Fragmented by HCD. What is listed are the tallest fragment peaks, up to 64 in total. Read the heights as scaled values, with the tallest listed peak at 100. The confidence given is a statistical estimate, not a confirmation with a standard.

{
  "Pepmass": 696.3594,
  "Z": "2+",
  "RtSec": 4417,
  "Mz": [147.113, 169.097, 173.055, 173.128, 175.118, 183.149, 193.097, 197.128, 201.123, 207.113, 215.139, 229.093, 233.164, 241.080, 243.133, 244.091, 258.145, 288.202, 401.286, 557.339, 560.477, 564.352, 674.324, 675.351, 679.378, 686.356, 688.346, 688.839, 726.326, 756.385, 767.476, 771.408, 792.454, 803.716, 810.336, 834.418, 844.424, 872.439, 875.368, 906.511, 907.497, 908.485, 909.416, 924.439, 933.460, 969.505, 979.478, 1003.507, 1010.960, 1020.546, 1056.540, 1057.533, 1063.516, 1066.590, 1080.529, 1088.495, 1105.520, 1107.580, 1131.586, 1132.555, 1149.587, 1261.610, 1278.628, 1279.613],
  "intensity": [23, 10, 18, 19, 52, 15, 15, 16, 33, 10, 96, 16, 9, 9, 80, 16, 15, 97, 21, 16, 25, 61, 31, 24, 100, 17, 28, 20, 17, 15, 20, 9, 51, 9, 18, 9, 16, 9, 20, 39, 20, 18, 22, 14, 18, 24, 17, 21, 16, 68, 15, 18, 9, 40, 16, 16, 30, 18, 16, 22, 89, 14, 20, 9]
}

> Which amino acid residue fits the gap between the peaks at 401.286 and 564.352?
Between the peaks lies a gap of 163.066, matching tyrosine (Y), for which the residue mass is 163.063.

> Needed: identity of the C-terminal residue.
R (arginine).

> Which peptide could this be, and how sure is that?
LEENNLDYIIR
Estimated probability: 99%
Close rivals: nothing close

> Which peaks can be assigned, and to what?
- y1+, 175.12
- a2+, 215.14
- internal NN, 229.09
- b2+, 243.13
- internal EN, 244.09
- y2+, 288.20
- y3+, 401.29
- y4+, 564.35
- y5+, 679.38
- y6+, 792.45
- y7+, 906.51
- y8+, 1020.55
- y9-H2O+, 1131.59
- y9-NH3+, 1132.56
- y9+, 1149.59
- y10-NH3+, 1261.61
- y10+, 1278.63

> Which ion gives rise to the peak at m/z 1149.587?
The ion at m/z 1149.587 is y9+, corresponding to the last 9 residues (ENNLDYIIR), charge 1+.